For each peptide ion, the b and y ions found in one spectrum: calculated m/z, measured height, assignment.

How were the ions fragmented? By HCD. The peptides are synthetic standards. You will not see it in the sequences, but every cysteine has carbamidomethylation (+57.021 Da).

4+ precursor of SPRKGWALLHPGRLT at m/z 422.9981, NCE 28
272.166;100 [y5(2+)]
340.696;5 [y6(2+)]
341.193;3 [b3]
356.698;3 [b6(2+)]
382.889;16 [b10(3+)]
392.217;3 [b7(2+)]
397.238;3 [y7(2+)]
446.272;16 [y4]
448.759;17 [b8(2+)]
453.780;3 [y8(2+)]
469.288;3 [b4]
489.298;10 [y9(2+)]
502.300;2 [y13(3+)]
505.301;38 [b9(2+)]
526.310;3 [b5]
534.651;9 [y14(3+)]
543.325;69 [y5]
573.830;36 [b10(2+)]
582.338;2 [y10(2+)]
680.384;2 [y6]
896.510;3 [b8]
1009.594;5 [b9]

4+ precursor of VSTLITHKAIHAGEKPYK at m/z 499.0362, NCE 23
147.113;1 [y1]
187.108;12 [b2]
396.716;1 [y7(2+)]
465.246;2 [y8(2+)]
493.940;1 [y13(3+)]
531.635;5 [y14(3+)]
569.330;9 [y15(3+)]
603.012;80 [y16(3+)]
621.354;1 [y11(2+)]
632.023;100 [y17(3+)]
689.883;1 [y12(2+)]
740.407;3 [y13(2+)]
792.425;1 [y7]
796.949;2 [y14(2+)]

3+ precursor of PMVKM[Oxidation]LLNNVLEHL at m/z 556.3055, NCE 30
132.102;29 [y1]
229.101;32 [b2]
269.161;71 [y2]
328.169;18 [b3]
358.695;28 [b6(2+)]
398.203;34 [y3]
415.237;20 [b7(2+)]
472.259;26 [b8(2+)]
511.287;100 [y4]
529.280;48 [b9(2+)]
603.299;9 [b5]
610.356;37 [y5]
670.374;25 [y11(2+)]
716.383;34 [b6]
719.908;32 [y12(2+)]
724.399;31 [y6]
785.428;40 [y13(2+)]
829.467;15 [b7]
838.442;54 [y7]
951.526;12 [y8]

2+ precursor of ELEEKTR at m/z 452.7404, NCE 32
175.119;16 [y1]
243.134;12 [b2]
267.156;4 [y4(2+)]
276.167;26 [y2]
331.677;9 [y5(2+)]
388.219;15 [y6(2+)]
404.262;34 [y3]
533.304;61 [y4]
662.347;100 [y5]
775.431;8 [y6]

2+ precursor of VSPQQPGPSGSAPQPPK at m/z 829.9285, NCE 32
147.113;1 [y1]
244.166;5 [y2]
341.218;40 [y3]
412.219;4 [b4]
483.256;2 [y10(2+)]
511.767;2 [y11(2+)]
540.278;9 [b5]
560.293;8 [y12(2+)]
566.330;15 [y5]
624.323;3 [y13(2+)]
637.367;3 [y6]
724.399;2 [y7]
736.878;22 [y15(2+)]
780.394;4 [y16(2+)]
781.420;4 [y8]
868.452;1 [y9]
965.505;8 [y10]
1022.527;9 [y11]
1119.579;100 [y12]
1247.638;3 [y13]